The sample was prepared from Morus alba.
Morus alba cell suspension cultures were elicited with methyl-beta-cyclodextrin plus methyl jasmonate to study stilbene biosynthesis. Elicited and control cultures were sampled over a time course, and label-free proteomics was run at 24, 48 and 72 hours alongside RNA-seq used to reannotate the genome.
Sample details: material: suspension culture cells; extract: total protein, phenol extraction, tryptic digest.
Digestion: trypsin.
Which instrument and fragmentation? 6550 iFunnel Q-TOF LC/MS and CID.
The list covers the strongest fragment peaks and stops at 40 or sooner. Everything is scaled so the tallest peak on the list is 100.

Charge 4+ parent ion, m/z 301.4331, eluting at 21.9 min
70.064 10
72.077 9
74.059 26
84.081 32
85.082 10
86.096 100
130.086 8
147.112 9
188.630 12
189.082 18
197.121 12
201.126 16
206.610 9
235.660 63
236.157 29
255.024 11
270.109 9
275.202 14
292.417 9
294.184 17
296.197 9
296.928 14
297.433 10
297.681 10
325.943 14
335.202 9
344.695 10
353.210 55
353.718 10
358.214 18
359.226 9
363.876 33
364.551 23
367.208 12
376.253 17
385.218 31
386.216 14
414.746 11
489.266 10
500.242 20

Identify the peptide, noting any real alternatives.
LRDIDTITKK - firm, 98%

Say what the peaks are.
* 147.112 = y1
* 74.059 = y1++
* 275.202 = y2
* 376.253 = y3
* 188.630 = y3++
* 353.210 = y6++
* 363.876 = y9+++
* 385.218 = b3
* 130.086 = y1-NH3
* 359.226 = y3-NH3
* 344.695 = y6-NH3++
* 367.208 = b3-H2O
* 296.928 = p-H2O++++
* 500.242 = RDID internal
* 84.081 = K-NH3 immonium
* 86.096 = L/I immonium